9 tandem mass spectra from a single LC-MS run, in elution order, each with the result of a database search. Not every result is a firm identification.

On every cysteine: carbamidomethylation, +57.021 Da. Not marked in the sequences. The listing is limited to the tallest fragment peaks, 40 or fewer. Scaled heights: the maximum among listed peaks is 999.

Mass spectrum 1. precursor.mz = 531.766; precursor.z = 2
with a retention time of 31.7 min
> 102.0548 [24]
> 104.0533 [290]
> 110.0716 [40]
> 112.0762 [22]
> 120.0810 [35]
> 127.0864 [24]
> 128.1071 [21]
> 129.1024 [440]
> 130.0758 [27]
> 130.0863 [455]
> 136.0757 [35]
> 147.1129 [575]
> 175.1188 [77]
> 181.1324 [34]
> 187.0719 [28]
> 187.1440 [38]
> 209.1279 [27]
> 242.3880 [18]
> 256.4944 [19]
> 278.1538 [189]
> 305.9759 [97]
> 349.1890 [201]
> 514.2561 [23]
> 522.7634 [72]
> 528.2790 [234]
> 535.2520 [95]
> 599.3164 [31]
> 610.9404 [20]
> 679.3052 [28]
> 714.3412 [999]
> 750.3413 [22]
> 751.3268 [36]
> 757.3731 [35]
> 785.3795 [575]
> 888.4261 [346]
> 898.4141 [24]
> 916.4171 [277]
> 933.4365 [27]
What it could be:
#1 (ac)-RLTDADAMK	likely, 80%
Peaks accounted for:
> 102.0548 [24] <none>
> 104.0533 [290] <M immonium>
> 110.0716 [40] <none>
> 112.0762 [22] <none>
> 120.0810 [35] <none>
> 127.0864 [24] <none>
> 128.1071 [21] <none>
> 129.1024 [440] <y1-18>
> 130.0758 [27] <none>
> 130.0863 [455] <y1-17>
> 136.0757 [35] <none>
> 147.1129 [575] <y1>
> 175.1188 [77] <none>
> 181.1324 [34] <none>
> 187.0719 [28] <int. DA>
> 187.1440 [38] <none>
> 209.1279 [27] <none>
> 242.3880 [18] <none>
> 256.4944 [19] <none>
> 278.1538 [189] <y2>
> 305.9759 [97] <none>
> 349.1890 [201] <y3>
> 514.2561 [23] <none>
> 522.7634 [72] <parent-18^2>
> 528.2790 [234] <b4>
> 535.2520 [95] <y5>
> 599.3164 [31] <b5>
> 610.9404 [20] <none>
> 679.3052 [28] <none>
> 714.3412 [999] <b6>
> 750.3413 [22] <none>
> 751.3268 [36] <y7>
> 757.3731 [35] <none>
> 785.3795 [575] <b7>
> 888.4261 [346] <a8>
> 898.4141 [24] <b8-18>
> 916.4171 [277] <b8>
> 933.4365 [27] <none>

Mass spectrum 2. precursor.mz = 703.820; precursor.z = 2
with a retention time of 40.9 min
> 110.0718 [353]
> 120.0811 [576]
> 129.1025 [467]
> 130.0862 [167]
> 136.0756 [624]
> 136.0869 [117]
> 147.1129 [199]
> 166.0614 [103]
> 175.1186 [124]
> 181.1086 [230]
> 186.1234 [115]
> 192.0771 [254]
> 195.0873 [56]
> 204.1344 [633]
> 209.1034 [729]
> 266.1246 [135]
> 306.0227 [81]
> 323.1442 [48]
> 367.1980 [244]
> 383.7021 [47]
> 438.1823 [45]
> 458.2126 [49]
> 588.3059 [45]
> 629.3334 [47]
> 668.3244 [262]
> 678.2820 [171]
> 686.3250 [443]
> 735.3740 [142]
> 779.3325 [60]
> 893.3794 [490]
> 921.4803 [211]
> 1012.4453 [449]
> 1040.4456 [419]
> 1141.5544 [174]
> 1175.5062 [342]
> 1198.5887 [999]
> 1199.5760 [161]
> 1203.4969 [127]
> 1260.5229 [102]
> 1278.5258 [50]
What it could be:
#1 S(fo)SFRGDTNFYGK	unlikely, 35%
#2 SS(fo)FRGDTNFYGK	unlikely, 35%
#3 (fo)-SSFRGDTNFYGK	unlikely, 15%
Peaks accounted for for the first candidate:
> 110.0718 [353] <none>
> 120.0811 [576] <F immonium>
> 129.1025 [467] <y1-18>
> 130.0862 [167] <y1-17>
> 136.0756 [624] <Y immonium>
> 136.0869 [117] <none>
> 147.1129 [199] <y1>
> 166.0614 [103] <none>
> 175.1186 [124] <none>
> 181.1086 [230] <none>
> 186.1234 [115] <y2-18>
> 192.0771 [254] <none>
> 195.0873 [56] <none>
> 204.1344 [633] <y2>
> 209.1034 [729] <none>
> 266.1246 [135] <none>
> 306.0227 [81] <none>
> 323.1442 [48] <none>
> 367.1980 [244] <y3>
> 383.7021 [47] <none>
> 438.1823 [45] <b8-18^2>
> 458.2126 [49] <none>
> 588.3059 [45] <none>
> 629.3334 [47] <none>
> 668.3244 [262] <none>
> 678.2820 [171] <b6>
> 686.3250 [443] <none>
> 735.3740 [142] <none>
> 779.3325 [60] <b7>
> 893.3794 [490] <b8>
> 921.4803 [211] <none>
> 1012.4453 [449] <a9>
> 1040.4456 [419] <b9>
> 1141.5544 [174] <none>
> 1175.5062 [342] <a10>
> 1198.5887 [999] <none>
> 1199.5760 [161] <none>
> 1203.4969 [127] <b10>
> 1260.5229 [102] <b11>
> 1278.5258 [50] <none>

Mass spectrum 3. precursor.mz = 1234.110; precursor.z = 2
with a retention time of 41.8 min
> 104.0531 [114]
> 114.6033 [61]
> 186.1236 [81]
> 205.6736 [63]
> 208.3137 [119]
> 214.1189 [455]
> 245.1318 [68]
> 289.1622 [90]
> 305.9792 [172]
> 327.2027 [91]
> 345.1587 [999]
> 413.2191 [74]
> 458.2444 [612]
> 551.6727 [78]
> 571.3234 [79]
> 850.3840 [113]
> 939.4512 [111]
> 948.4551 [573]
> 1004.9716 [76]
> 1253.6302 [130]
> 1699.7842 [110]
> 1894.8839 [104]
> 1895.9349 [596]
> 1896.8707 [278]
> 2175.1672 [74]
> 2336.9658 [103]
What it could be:
#1 NVMLLPVGSADDGAHSQNEKLNR via the M+2 peak	possible, 45%
#2 NVMLLPVGSADDGAHSQN(deam)EKLNR via the M+1 peak	unlikely, 35%
#3 NVMLLPVGSADDGAHSQ(deam)NEKLNR via the M+1 peak	unlikely, 10%
Peaks accounted for for the first candidate:
> 104.0531 [114] <M immonium>
> 114.6033 [61] <none>
> 186.1236 [81] <a2>
> 205.6736 [63] <none>
> 208.3137 [119] <none>
> 214.1189 [455] <b2>
> 245.1318 [68] <int. ML>
> 289.1622 [90] <y2>
> 305.9792 [172] <none>
> 327.2027 [91] <none>
> 345.1587 [999] <b3>
> 413.2191 [74] <none>
> 458.2444 [612] <b4>
> 551.6727 [78] <none>
> 571.3234 [79] <b5>
> 850.3840 [113] <none>
> 939.4512 [111] <y18-17^2>
> 948.4551 [573] <none>
> 1004.9716 [76] <none>
> 1253.6302 [130] <y11>
> 1699.7842 [110] <none>
> 1894.8839 [104] <y18>
> 1895.9349 [596] <none>
> 1896.8707 [278] <none>
> 2175.1672 [74] <none>
> 2336.9658 [103] <none>

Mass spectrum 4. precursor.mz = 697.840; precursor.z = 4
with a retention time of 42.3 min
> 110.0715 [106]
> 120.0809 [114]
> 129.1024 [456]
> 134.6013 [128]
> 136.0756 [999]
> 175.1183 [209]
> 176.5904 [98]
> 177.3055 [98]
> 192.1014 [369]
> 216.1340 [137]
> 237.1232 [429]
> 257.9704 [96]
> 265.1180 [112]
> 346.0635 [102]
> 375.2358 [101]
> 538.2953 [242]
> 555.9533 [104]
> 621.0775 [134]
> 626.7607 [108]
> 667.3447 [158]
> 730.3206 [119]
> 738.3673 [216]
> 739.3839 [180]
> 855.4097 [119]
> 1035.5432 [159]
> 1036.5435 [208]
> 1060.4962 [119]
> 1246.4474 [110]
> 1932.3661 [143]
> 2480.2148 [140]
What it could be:
#1 YTDATSKYESVM(ox)KTEPSIAEYTVR via the M+3 peak	probable, 90%
Peaks accounted for:
> 110.0715 [106] <none>
> 120.0809 [114] <none>
> 129.1024 [456] <none>
> 134.6013 [128] <none>
> 136.0756 [999] <Y immonium>
> 175.1183 [209] <y1>
> 176.5904 [98] <none>
> 177.3055 [98] <none>
> 192.1014 [369] <none>
> 216.1340 [137] <int. SK>
> 237.1232 [429] <a2>
> 257.9704 [96] <none>
> 265.1180 [112] <b2>
> 346.0635 [102] <none>
> 375.2358 [101] <y3>
> 538.2953 [242] <y4>
> 555.9533 [104] <none>
> 621.0775 [134] <none>
> 626.7607 [108] <none>
> 667.3447 [158] <y5>
> 730.3206 [119] <none>
> 738.3673 [216] <y6>
> 739.3839 [180] <none>
> 855.4097 [119] <y15-17^2>
> 1035.5432 [159] <y9>
> 1036.5435 [208] <y9 13C>
> 1060.4962 [119] <none>
> 1246.4474 [110] <none>
> 1932.3661 [143] <none>
> 2480.2148 [140] <none>

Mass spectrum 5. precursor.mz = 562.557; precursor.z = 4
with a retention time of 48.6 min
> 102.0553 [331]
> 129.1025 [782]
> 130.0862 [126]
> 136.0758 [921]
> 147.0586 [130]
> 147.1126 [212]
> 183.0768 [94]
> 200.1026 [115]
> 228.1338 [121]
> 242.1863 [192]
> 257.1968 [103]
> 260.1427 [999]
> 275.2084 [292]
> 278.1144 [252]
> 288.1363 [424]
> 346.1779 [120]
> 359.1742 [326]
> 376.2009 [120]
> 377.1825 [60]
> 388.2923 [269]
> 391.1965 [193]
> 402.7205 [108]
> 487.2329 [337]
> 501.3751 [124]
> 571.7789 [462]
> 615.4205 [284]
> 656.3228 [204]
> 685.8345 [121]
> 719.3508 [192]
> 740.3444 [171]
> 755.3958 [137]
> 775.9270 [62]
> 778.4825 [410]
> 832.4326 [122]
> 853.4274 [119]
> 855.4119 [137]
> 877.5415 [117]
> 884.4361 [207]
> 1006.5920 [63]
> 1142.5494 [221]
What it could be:
#1 (carb)-MLAQPLKDSDVEVYNIIKK	probable, 85%
Peaks accounted for:
> 102.0553 [331] <E immonium>
> 129.1025 [782] <y1-18>
> 130.0862 [126] <y1-17>
> 136.0758 [921] <Y immonium>
> 147.0586 [130] <a1>
> 147.1126 [212] <y1>
> 183.0768 [94] <none>
> 200.1026 [115] <int. AQ>
> 228.1338 [121] <int. NI>
> 242.1863 [192] <int. LK>
> 257.1968 [103] <y2-18>
> 260.1427 [999] <a2>
> 275.2084 [292] <y2>
> 278.1144 [252] <int. YN>
> 288.1363 [424] <b2>
> 346.1779 [120] <none>
> 359.1742 [326] <b3>
> 376.2009 [120] <none>
> 377.1825 [60] <int. VYN>
> 388.2923 [269] <y3>
> 391.1965 [193] <int. YNI>
> 402.7205 [108] <none>
> 487.2329 [337] <b4>
> 501.3751 [124] <y4>
> 571.7789 [462] <b10^2>
> 615.4205 [284] <y5>
> 656.3228 [204] <int. PLKDSD>
> 685.8345 [121] <b12^2>
> 719.3508 [192] <none>
> 740.3444 [171] <none>
> 755.3958 [137] <none>
> 775.9270 [62] <y13^2>
> 778.4825 [410] <y6>
> 832.4326 [122] <none>
> 853.4274 [119] <none>
> 855.4119 [137] <none>
> 877.5415 [117] <y7>
> 884.4361 [207] <none>
> 1006.5920 [63] <y8>
> 1142.5494 [221] <b10>

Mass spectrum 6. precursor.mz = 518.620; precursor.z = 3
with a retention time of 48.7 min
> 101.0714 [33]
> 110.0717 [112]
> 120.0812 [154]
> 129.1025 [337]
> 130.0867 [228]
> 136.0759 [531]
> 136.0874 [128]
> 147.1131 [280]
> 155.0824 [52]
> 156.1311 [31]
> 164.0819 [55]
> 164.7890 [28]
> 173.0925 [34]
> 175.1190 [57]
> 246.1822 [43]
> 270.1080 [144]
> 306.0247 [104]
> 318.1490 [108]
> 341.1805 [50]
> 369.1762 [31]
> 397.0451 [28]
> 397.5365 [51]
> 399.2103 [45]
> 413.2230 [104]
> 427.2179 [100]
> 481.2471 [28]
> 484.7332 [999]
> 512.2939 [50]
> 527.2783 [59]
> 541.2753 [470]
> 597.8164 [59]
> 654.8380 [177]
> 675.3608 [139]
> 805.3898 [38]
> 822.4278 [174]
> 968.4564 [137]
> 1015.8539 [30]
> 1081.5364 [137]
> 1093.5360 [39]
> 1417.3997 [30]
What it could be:
#1 (+26)-HLREYQDLLNVK	probable, 85%
Peaks accounted for:
> 101.0714 [33] <Q immonium>
> 110.0717 [112] <H immonium>
> 120.0812 [154] <none>
> 129.1025 [337] <y1-18>
> 130.0867 [228] <y1-17>
> 136.0759 [531] <Y immonium>
> 136.0874 [128] <a1>
> 147.1131 [280] <y1>
> 155.0824 [52] <none>
> 156.1311 [31] <none>
> 164.0819 [55] <b1>
> 164.7890 [28] <none>
> 173.0925 [34] <none>
> 175.1190 [57] <none>
> 246.1822 [43] <y2>
> 270.1080 [144] <none>
> 306.0247 [104] <none>
> 318.1490 [108] <none>
> 341.1805 [50] <none>
> 369.1762 [31] <none>
> 397.0451 [28] <none>
> 397.5365 [51] <none>
> 399.2103 [45] <none>
> 413.2230 [104] <none>
> 427.2179 [100] <b6^2>
> 481.2471 [28] <none>
> 484.7332 [999] <b7^2>
> 512.2939 [50] <none>
> 527.2783 [59] <none>
> 541.2753 [470] <b8^2>
> 597.8164 [59] <b9^2>
> 654.8380 [177] <b10^2>
> 675.3608 [139] <none>
> 805.3898 [38] <none>
> 822.4278 [174] <none>
> 968.4564 [137] <b7>
> 1015.8539 [30] <none>
> 1081.5364 [137] <b8>
> 1093.5360 [39] <none>
> 1417.3997 [30] <none>

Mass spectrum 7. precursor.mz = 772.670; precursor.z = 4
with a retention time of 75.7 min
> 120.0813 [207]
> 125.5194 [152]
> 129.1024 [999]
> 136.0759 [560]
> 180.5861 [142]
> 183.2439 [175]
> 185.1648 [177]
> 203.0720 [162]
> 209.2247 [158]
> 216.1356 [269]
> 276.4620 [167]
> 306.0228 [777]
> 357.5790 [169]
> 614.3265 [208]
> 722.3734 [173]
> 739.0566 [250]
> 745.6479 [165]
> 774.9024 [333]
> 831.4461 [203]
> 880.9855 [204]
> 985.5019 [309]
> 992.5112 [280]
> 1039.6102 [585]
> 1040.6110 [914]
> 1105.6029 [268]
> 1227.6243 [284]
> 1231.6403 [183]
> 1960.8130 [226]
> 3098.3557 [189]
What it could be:
#1 YGSLHGTVLGLEVVLADGTVLDCLTSLRK via the M+1 peak	probable, 90%
Peaks accounted for:
> 120.0813 [207] <none>
> 125.5194 [152] <none>
> 129.1024 [999] <y1-18>
> 136.0759 [560] <Y immonium>
> 180.5861 [142] <none>
> 183.2439 [175] <none>
> 185.1648 [177] <none>
> 203.0720 [162] <none>
> 209.2247 [158] <none>
> 216.1356 [269] <none>
> 276.4620 [167] <none>
> 306.0228 [777] <none>
> 357.5790 [169] <none>
> 614.3265 [208] <b12^2>
> 722.3734 [173] <none>
> 739.0566 [250] <none>
> 745.6479 [165] <none>
> 774.9024 [333] <y14^2>
> 831.4461 [203] <y15^2>
> 880.9855 [204] <y16^2>
> 985.5019 [309] <b10>
> 992.5112 [280] <y8>
> 1039.6102 [585] <none>
> 1040.6110 [914] <none>
> 1105.6029 [268] <y9>
> 1227.6243 [284] <b12>
> 1231.6403 [183] <none>
> 1960.8130 [226] <none>
> 3098.3557 [189] <none>

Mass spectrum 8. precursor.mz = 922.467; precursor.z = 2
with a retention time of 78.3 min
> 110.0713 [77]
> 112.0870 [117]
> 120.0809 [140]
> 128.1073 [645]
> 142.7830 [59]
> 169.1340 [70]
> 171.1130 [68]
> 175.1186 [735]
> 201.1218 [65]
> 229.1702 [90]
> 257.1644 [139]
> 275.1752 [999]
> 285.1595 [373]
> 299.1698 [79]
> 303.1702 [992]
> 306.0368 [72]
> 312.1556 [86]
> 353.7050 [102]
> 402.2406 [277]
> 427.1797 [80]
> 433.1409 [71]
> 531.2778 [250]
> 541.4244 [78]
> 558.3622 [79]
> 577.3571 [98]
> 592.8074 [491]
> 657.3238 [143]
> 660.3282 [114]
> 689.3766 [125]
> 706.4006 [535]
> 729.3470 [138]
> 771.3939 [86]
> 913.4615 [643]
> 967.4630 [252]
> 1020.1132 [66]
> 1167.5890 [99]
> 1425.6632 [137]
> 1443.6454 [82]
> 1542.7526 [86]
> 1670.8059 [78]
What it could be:
#1 (ac)-IFVEESIYDEFVRR	probable, 90%
Peaks accounted for:
> 110.0713 [77] <none>
> 112.0870 [117] <R-17 immonium>
> 120.0809 [140] <F immonium>
> 128.1073 [645] <a1>
> 142.7830 [59] <none>
> 169.1340 [70] <none>
> 171.1130 [68] <none>
> 175.1186 [735] <y1>
> 201.1218 [65] <int. SI>
> 229.1702 [90] <none>
> 257.1644 [139] <none>
> 275.1752 [999] <a2>
> 285.1595 [373] <b2-18>
> 299.1698 [79] <none>
> 303.1702 [992] <b2>
> 306.0368 [72] <none>
> 312.1556 [86] <none>
> 353.7050 [102] <none>
> 402.2406 [277] <b3>
> 427.1797 [80] <none>
> 433.1409 [71] <none>
> 531.2778 [250] <b4>
> 541.4244 [78] <none>
> 558.3622 [79] <none>
> 577.3571 [98] <y4>
> 592.8074 [491] <y9^2>
> 657.3238 [143] <y10^2>
> 660.3282 [114] <b5>
> 689.3766 [125] <y5-17>
> 706.4006 [535] <y5>
> 729.3470 [138] <b6-18>
> 771.3939 [86] <y12^2>
> 913.4615 [643] <parent-18^2>
> 967.4630 [252] <y7-17>
> 1020.1132 [66] <none>
> 1167.5890 [99] <y9-17>
> 1425.6632 [137] <y11-17>
> 1443.6454 [82] <none>
> 1542.7526 [86] <none>
> 1670.8059 [78] <y13-18>

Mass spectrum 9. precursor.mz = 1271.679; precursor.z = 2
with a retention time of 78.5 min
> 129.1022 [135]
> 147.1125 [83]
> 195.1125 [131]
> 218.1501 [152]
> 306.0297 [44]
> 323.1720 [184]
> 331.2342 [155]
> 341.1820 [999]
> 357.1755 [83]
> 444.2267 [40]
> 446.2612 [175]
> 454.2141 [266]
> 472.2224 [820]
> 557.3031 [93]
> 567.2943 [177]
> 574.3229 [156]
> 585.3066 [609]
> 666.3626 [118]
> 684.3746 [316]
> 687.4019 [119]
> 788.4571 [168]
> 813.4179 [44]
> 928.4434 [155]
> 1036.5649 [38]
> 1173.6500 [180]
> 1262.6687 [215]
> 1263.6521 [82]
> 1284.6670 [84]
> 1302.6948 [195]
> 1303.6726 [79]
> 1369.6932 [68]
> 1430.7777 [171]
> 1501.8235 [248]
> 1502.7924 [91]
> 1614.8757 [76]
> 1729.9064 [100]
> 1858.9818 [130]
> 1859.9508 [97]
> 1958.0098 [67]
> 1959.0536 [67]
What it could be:
#1 (ac)-LGQMLVEDIAKEGSQLTLQDLAK	probable, 90%
Peaks accounted for:
> 129.1022 [135] <y1-18>
> 147.1125 [83] <y1>
> 195.1125 [131] <b2-18>
> 218.1501 [152] <y2>
> 306.0297 [44] <none>
> 323.1720 [184] <b3-18>
> 331.2342 [155] <y3>
> 341.1820 [999] <b3>
> 357.1755 [83] <int. LQD>
> 444.2267 [40] <a4>
> 446.2612 [175] <y4>
> 454.2141 [266] <b4-18>
> 472.2224 [820] <b4>
> 557.3031 [93] <none>
> 567.2943 [177] <b5-18>
> 574.3229 [156] <y5>
> 585.3066 [609] <b5>
> 666.3626 [118] <b6-18>
> 684.3746 [316] <b6>
> 687.4019 [119] <y6>
> 788.4571 [168] <y7>
> 813.4179 [44] <b7>
> 928.4434 [155] <b8>
> 1036.5649 [38] <none>
> 1173.6500 [180] <y11>
> 1262.6687 [215] <parent-18^2>
> 1263.6521 [82] <none>
> 1284.6670 [84] <y12-18>
> 1302.6948 [195] <y12>
> 1303.6726 [79] <none>
> 1369.6932 [68] <b12>
> 1430.7777 [171] <y13>
> 1501.8235 [248] <y14>
> 1502.7924 [91] <none>
> 1614.8757 [76] <none>
> 1729.9064 [100] <none>
> 1858.9818 [130] <y17>
> 1859.9508 [97] <none>
> 1958.0098 [67] <none>
> 1959.0536 [67] <none>

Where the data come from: In terms of species, the sample is from Homo sapiens. Sample details: run type: fraction series; material: kidney cortex biopsy, pooled; fraction: gel slice 13. The protease used was trypsin. Note that the instrument was Q Exactive HF.